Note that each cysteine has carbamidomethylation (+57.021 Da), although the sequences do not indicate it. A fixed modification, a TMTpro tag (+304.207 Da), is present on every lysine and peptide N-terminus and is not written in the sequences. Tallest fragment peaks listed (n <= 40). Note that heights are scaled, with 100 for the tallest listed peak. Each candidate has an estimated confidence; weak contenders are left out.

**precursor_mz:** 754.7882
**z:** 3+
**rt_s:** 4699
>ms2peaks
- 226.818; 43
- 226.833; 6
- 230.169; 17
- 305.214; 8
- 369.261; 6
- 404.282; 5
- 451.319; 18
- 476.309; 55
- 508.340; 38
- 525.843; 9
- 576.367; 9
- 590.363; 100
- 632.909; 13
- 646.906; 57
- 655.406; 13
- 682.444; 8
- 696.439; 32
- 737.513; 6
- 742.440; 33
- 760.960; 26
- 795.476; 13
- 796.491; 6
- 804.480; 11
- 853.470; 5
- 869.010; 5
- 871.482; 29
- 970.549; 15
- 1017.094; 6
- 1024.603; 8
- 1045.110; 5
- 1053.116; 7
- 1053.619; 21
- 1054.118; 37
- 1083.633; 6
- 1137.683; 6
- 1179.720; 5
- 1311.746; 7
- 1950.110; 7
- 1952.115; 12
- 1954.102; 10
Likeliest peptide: KVDVEIVESFGK
Match confidence: almost certain
Mods: only the fixed ones
Error: -1.1 ppm
Backbone bonds with an ion: 10 of 11
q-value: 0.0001
Species: Bdellovibrio bacteriovorus
Observed mass: 2261.343 Da
What each peak is: b_5(2+) 590.363 | b_6(2+) 646.906 | b_3(2+) 476.309 | y_2 508.340 | y_4 742.440 | b_7(2+) 696.439 | y_5 871.482 | b_8(2+) 760.960 | y_1 451.319 | y_6 970.549 | y_3 655.406 | b_9-H2O(2+) 795.476 | b_9(2+) 804.480 | b_4(2+) 525.843 | whole tag 305.214 | y_9 1311.746 | y_7 1083.633 | b_1 737.513 | b_1(2+) 369.261 | y_5-H2O 853.470 | b_5 1179.720 | b_10-H2O(2+) 869.010

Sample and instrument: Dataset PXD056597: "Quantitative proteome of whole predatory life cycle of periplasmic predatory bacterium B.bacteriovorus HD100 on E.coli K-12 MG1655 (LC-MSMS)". Organism(s): Bdellovibrio bacteriovorus HD100. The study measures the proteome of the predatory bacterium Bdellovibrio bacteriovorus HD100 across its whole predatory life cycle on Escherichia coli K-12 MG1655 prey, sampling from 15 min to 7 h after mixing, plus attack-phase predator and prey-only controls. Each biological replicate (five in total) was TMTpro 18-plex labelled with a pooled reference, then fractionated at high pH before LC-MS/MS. The peptides come from proteins digested with trypsin. The peptides were measured on Orbitrap Fusion Lumos.